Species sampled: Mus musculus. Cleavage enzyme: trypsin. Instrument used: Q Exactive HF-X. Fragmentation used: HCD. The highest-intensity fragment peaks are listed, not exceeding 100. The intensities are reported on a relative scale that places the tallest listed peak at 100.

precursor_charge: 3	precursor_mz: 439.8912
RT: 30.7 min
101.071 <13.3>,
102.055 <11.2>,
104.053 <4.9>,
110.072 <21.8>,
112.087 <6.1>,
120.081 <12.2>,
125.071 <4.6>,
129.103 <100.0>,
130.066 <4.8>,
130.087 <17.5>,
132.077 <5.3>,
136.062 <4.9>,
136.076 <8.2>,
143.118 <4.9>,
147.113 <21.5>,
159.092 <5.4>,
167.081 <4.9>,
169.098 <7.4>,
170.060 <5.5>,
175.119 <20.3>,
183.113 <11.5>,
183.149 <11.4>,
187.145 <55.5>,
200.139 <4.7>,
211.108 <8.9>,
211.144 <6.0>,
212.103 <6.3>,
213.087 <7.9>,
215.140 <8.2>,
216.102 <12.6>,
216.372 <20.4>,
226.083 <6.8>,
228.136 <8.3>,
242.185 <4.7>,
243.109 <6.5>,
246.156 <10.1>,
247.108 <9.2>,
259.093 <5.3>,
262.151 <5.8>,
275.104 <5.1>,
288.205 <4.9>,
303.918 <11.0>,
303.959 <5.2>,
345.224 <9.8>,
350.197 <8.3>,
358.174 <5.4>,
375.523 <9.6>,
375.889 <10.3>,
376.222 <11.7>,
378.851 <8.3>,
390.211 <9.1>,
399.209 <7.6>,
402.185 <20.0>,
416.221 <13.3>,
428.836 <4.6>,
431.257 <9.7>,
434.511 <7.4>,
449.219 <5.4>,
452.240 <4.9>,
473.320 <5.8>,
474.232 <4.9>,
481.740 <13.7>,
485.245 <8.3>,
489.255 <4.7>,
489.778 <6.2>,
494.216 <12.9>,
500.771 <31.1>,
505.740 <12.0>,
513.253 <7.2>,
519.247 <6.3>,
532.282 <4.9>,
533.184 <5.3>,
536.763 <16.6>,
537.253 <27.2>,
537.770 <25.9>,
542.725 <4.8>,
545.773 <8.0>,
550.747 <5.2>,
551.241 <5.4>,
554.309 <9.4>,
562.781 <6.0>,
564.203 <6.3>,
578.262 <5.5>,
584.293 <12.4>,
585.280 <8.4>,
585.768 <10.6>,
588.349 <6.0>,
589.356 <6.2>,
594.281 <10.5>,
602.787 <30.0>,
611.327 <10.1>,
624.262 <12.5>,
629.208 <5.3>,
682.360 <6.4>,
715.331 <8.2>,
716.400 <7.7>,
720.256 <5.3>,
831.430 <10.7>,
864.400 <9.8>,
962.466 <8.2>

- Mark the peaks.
  y1 +R = 175.119 | y2 +A = 246.156 | y3 +V = 345.224 | y4 +K = 473.320 | y5 +D = 588.349 | y6 +Q = 716.400 | y7 +D = 831.430 | y7^2 = 416.221 | y8 +M = 962.466 | y8^2 = 481.740 | y9^2 +Q = 545.773 | y10^2 +N = 602.787 | b2 +LN = 228.136 | b9^2 = 536.763 | y6-17^2 = 350.197 | y9-17^2 = 537.253 | y10-17^2 = 594.281 | b2-17 = 211.108 | a2 = 200.139 | immonium Q = 101.071 | immonium M = 104.053 | immonium R-17 = 112.087

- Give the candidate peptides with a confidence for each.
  {"LNQMDQDKVAR": "99%"}